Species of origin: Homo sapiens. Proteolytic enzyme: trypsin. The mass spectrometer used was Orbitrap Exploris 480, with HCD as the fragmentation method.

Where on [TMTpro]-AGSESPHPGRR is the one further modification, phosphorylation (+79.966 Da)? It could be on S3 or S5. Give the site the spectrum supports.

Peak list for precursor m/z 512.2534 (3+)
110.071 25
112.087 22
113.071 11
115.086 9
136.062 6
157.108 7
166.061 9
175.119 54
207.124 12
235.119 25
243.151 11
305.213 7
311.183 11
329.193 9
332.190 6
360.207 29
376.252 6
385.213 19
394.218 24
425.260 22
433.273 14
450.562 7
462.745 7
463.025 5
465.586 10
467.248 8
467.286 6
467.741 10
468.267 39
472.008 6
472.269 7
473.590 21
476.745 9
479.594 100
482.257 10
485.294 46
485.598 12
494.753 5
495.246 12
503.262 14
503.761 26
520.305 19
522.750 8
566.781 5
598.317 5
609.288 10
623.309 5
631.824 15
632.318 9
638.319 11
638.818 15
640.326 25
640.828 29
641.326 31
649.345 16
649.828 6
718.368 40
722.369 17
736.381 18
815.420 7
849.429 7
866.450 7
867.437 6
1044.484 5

Site: S5. Peptide: [TMTpro]-AGSES[Phospho]PHPGRR. A fit to b(3) at 520.305 and b(4) at 649.345 is obtained with S5 and not with S3.

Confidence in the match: very high, 99%
Annotation: 110.071 [imm(H)], 112.087 [imm(R-NH3)], 157.108 [y(1)-H2O], 175.119 [y(1)], 207.124 [int. PH-CO], 235.119 [int. PH], 243.151 [y(4)++], 305.213 [cleaved tag], 311.183 [int. PGR], 360.207 [y(6)++], 376.252 [b(1)], 433.273 [b(2)], 467.286 [y(4)-H2O], 468.267 [y(4)-NH3], 476.745 [b(7)-H3PO4++], 479.594 [parent-H3PO4+++], 485.294 [y(4)], 520.305 [b(3)], 649.345 [b(4)], 718.368 [b(5)-H3PO4], 815.420 [b(6)-H3PO4]